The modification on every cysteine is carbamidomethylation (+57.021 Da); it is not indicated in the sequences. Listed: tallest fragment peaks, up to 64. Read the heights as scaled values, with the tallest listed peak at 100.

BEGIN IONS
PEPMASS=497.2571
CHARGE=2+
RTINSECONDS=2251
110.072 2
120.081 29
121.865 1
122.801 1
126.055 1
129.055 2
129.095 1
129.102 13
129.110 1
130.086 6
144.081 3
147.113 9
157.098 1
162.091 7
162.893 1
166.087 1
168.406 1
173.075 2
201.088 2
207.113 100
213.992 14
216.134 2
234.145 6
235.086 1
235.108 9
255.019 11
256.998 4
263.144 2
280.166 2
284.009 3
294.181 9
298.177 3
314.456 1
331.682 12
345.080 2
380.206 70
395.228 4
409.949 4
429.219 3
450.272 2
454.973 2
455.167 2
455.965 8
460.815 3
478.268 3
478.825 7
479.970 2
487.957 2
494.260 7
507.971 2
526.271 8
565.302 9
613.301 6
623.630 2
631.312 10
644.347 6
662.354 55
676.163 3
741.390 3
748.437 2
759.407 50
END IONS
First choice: SFPPSLMSK (prob. 99%)
PTMs: none
Intensity explained: 76%
Backbone bonds with an ion: 6 of 8
Organism: Homo sapiens
Measured neutral mass: 992.500 Da
Residues the ladder does not order: S1-F2, L6-M7
Marked peaks: 120.081 is imm F, 129.102 is y1-H2O, 130.086 is y1-NH3, 147.113 is y1, 207.113 is a2, 216.134 is y2-H2O, 234.145 is y2, 235.108 is b2, 280.166 is int PSL-H2O, 298.177 is int PSL, 331.682 is y6^2, 380.206 is y7^2, 395.228 is int PPSL, 429.219 is int PSLM, 478.268 is y4, 526.271 is int PPSLM, 565.302 is y5, 613.301 is int PPSLMS, 644.347 is y6-H2O, 662.354 is y6, 741.390 is y7-H2O, 759.407 is y7

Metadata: The sample was prepared from Homo sapiens. Fragmentation = HCD.